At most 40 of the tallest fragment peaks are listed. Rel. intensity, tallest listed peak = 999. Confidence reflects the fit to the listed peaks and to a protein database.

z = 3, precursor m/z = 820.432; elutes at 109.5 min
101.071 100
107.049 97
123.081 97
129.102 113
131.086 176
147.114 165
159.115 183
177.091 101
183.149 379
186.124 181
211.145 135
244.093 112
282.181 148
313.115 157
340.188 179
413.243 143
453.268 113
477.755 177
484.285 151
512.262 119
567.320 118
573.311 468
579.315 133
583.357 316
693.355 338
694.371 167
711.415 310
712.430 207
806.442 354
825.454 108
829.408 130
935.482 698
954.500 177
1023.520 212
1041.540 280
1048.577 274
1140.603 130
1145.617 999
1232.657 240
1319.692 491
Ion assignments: 147.11 y1 +K, 159.12 y3++ +AV, 579.32 y5 +FD, 693.36 y6 +N, 806.44 y7 +L, 935.48 y8 +E, 1048.58 y9 +I, 1145.62 y10 +P, 573.31 y10++, 1232.66 y11 +S, 1319.69 y12 +S, 413.24 b3 +LK(cam)N, 484.29 b4 +A, 583.36 b5 +V, 711.42 b6 +Q, 825.45 b7 +N, 954.50 b8 +E, 477.76 b8++, 1041.54 b9 +S, 1140.60 b10 +V, 129.10 y1-H2O, 282.18 b2-NH3, 1023.52 b9-H2O, 512.26 b9-H2O++, 183.15 PI-CO internal, 211.15 PI internal, 244.09 NE internal, 340.19 PIE internal, 453.27 PIEL internal, 101.07 imm Q
Peptide matches:
- LK(cam)NAVQNESVSSPIELNFDAVK 50%
- (cam)-LKNAVQNESVSSPIELNFDAVK 25%
Too few site-determining ions to place the modification firmly.
Neutral mass: 2458.274 Da

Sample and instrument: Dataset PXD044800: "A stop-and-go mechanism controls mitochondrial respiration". The biological material was derived from Saccharomyces cerevisiae. Conditions of this sample: material: mitochondria. The proteins were cleaved with trypsin. Instrument: Orbitrap Exploris 480.